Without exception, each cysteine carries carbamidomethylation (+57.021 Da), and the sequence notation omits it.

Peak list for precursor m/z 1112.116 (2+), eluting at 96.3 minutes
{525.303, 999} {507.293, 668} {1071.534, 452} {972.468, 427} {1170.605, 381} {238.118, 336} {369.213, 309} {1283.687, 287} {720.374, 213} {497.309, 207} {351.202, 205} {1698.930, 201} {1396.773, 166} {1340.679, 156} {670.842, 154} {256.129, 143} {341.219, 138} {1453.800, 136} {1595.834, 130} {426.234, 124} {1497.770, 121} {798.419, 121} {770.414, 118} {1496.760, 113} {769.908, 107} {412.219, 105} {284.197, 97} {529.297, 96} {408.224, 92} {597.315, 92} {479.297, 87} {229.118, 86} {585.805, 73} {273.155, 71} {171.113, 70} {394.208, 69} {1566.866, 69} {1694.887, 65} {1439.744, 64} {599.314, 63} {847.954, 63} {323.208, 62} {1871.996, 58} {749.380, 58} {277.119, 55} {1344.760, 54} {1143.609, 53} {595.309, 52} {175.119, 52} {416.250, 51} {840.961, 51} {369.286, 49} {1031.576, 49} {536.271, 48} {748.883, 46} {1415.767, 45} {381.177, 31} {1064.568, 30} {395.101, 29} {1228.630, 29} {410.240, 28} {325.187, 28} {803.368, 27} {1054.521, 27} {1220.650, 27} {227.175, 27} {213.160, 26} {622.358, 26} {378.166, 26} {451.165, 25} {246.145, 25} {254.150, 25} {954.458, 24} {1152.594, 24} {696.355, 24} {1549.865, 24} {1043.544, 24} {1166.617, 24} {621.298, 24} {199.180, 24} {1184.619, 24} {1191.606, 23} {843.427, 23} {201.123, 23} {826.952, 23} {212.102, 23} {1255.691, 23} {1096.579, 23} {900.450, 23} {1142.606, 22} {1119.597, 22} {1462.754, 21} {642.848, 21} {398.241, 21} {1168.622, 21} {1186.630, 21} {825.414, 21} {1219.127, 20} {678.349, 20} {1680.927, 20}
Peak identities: 246.145: y3, 416.250: y5, 1698.930: y17, 254.150: b3, 412.219: b5, 525.303: b6, 622.358: b7, 1119.597: b12, 1220.650: b13, 1496.760: b15, 1595.834: b16, 1694.887: b17, 1680.927: y17-H2O, 394.208: b5-H2O, 507.293: b6-H2O, 497.309: a6, 238.118: int PGT-H2O, 256.129: int PGT, 284.197: int LLG, 341.219: int LGIG, 369.213: int PGTI, 378.166: int TFE, 381.177: int PPN[Deamidated]A, 595.309: int PPN[Deamidated]ATL, 1497.770: b15 isotope
Candidates:
  GVPGTIPPN[Deamidated]ATLTFEVVLLGIGG, good
PTMs: deamidation on N9
Molecular formula: C103H167N23O31
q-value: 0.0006
Neutral mass: 2222.217 Da
Residues the ladder does not order: G1-P3, G4-T5, P8-L12, F14-E15, L19-G20, I21-G23

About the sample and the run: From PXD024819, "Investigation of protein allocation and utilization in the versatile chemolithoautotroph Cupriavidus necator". The sample was prepared from Cupriavidus necator H16. The sample: strain: H16 (DSM 428); genome: GCA_000009285.2; material: whole cells; setting: chemostat steady state; medium: minimal medium, ammonium limitation (fructose carbon source); dilution rate: 0.25 per hour. The digest was prepared with trypsin. MS2 spectra: HCD, acquired on Q Exactive HF.